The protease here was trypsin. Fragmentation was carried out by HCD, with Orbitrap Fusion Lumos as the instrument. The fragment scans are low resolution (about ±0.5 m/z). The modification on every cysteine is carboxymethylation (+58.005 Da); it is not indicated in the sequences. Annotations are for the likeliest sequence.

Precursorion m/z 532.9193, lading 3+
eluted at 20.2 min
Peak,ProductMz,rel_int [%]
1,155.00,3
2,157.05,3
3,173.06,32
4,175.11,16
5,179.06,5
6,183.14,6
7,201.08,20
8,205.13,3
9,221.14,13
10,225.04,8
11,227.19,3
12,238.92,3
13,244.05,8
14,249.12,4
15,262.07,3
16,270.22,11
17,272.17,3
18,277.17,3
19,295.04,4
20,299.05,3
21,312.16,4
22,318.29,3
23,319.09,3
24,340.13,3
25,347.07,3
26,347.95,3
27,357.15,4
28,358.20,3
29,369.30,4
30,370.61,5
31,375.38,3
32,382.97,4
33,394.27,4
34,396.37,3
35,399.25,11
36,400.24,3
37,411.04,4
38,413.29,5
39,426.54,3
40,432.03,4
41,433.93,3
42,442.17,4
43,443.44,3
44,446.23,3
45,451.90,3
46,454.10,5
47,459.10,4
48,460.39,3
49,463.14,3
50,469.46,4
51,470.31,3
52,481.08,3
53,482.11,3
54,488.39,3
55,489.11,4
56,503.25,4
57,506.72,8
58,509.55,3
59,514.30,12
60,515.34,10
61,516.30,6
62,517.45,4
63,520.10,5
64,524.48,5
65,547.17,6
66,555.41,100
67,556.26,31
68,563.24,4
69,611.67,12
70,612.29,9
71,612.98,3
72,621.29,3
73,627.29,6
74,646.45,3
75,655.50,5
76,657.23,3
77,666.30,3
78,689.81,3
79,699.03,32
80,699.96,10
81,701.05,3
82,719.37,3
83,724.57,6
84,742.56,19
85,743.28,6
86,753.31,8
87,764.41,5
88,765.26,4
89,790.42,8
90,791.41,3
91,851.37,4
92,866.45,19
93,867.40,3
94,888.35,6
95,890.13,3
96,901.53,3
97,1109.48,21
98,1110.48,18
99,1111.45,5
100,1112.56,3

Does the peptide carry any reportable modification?
No modification to report.

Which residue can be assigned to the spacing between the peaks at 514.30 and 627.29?
Spacing 112.99 -> leucine or isoleucine (L/I), residue mass 113.08.

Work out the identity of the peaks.
a2: 173.06
y1: 175.11
b2-H2O: 183.14
b2: 201.08
b3-H2O: 270.22
y2: 312.16
b4-H2O: 357.15
y3: 399.25
y3 isotope: 400.24
y8(2+): 506.72
y4: 514.30
y9(2+): 555.41
y10(2+): 611.67
y5: 627.29
y12(2+): 699.03
y13(2+): 742.56
y6: 764.41
y7: 851.37
y9: 1109.48
y9 isotope: 1110.48

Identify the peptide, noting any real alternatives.
LSSSLPCSHLDSHR
Certainty: 0.99
Next best: nothing close